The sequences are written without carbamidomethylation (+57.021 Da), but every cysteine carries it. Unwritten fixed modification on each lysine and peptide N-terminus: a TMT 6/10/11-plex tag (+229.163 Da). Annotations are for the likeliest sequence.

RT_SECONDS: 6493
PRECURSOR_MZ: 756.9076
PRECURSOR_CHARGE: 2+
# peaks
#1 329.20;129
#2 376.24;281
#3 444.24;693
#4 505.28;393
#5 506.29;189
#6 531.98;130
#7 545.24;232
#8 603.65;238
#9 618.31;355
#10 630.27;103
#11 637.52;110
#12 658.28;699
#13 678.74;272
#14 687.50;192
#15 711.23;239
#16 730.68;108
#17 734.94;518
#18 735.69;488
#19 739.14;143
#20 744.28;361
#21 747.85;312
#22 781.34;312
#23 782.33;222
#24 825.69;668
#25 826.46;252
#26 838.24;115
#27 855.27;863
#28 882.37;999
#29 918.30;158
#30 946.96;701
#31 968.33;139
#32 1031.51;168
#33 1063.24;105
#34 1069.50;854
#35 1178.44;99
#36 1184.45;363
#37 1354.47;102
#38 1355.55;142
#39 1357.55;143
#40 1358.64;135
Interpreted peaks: 329.20 -> b1, 444.24 -> b2, 545.24 -> b3, 630.27 -> a4, 658.28 -> b4, 747.85 -> parent-H2O 2+, 838.24 -> y6-NH3, 855.27 -> y6, 918.30 -> b6, 968.33 -> y7, 1031.51 -> b7, 1069.50 -> y8, 1184.45 -> y9
Putative IDs:
* VDTIPYLFCR: 0.99
Formula: C67[13C]4H110N15[15N]O18S
Monoisotopic mass: 1511.8009 Da
Mass error: -0.2 ppm
Bonds covered: 6 of 9
Residues whose order the peaks leave open: P5-Y6, F8-R10

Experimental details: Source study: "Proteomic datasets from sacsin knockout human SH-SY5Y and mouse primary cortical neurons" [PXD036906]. Organism of origin: Mus musculus. Enzyme: trypsin. Acquired with CID fragmentation. The fragment scans are low resolution (about ±0.5 m/z).